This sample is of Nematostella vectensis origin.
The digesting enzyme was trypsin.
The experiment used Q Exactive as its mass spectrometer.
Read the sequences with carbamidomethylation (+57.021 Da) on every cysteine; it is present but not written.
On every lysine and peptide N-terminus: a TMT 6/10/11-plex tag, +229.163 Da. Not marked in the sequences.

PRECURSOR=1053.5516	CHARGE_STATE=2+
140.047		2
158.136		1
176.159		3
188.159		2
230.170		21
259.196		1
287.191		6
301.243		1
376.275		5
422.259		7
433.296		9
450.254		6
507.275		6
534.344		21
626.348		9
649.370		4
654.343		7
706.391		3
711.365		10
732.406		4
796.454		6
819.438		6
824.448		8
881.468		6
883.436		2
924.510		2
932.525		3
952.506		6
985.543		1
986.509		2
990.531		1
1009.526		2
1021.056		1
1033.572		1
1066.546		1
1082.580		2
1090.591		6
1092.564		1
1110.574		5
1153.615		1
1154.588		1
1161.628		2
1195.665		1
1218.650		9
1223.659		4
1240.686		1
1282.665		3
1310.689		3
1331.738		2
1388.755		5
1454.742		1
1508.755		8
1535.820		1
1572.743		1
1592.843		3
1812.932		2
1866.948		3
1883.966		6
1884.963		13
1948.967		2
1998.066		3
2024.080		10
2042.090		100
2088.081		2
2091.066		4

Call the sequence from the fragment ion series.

Precursor at m/z 1053.5516 and 2+, hence neutral mass 2105.089 Da.

y ladder as read from the C-terminus, with water plus a proton (19.018) as the base:
y1 376.275: +357.257 = K(+229.16)
y2 433.296: +57.021 = G
y3 534.344: +101.048 = T
y4 649.370: +115.026 = D
y6 883.436: +234.066 = a gap (could be M(+15.99) + S, in either order)
y? 1154.588: +271.152 = an unread stretch
Gap from the last y ion to MH+: 951.51 = an unread stretch

b ladder, read from the N-terminal end, beginning with a proton (1.007):
b1 287.191: +286.184 = G with the terminal +229.16
b2 450.254: +163.063 = Y
b3 507.275: +57.021 = G
b4 654.343: +147.068 = F
b5 711.365: +57.022 = G
b6 824.448: +113.083 = L/I
b7 881.468: +57.020 = G
b8 952.506: +71.038 = A
b9 1009.526: +57.020 = G
b10 1110.574: +101.048 = T
b11 1223.659: +113.085 = L/I
b12 1310.689: +87.030 = S
b14 1572.743: +262.054 = a gap (could be D + M(+15.99), in either order)
What is left from the last b ion to MH+ less water: 515.34 = an unread stretch

Given the precursor mass, the b ion at 1310.689 and the y ion at 649.370 break bonds that are 147.04 apart: M(+15.99)

The matched peptide reads GYGFGLGAGTLSM(ox)DTGK and has a calculated mass of 2105.087 Da. The steps do not tell L from I, so the letters chosen there are not shown by the ladders.

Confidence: 0.99
Peaks accounted for: 376.28 is y1; 433.30 is y2; 534.34 is y3; 649.37 is y4; 883.44 is y6; 1154.59 is y9; 287.19 is b1; 450.25 is b2; 507.28 is b3; 654.34 is b4; 711.37 is b5; 824.45 is b6; 881.47 is b7; 952.51 is b8; 1009.53 is b9; 1110.57 is b10; 1223.66 is b11; 1310.69 is b12; 1572.74 is b14; 732.41 is y5-CH4SO; 819.44 is y6-CH4SO; 932.53 is y7-CH4SO; 1033.57 is y8-CH4SO; 1090.59 is y9-CH4SO; 1161.63 is y10-CH4SO; 1218.65 is y11-CH4SO; 1331.74 is y12-CH4SO; 1388.76 is y13-CH4SO; 1535.82 is y14-CH4SO; 1592.84 is y15-CH4SO; 1092.56 is b10-H2O; 1508.76 is b14-CH4SO; 259.20 is a1; 422.26 is a2; 626.35 is a4; 796.45 is a6; 924.51 is a8; 1082.58 is a10; 1195.67 is a11; 230.17 is whole tag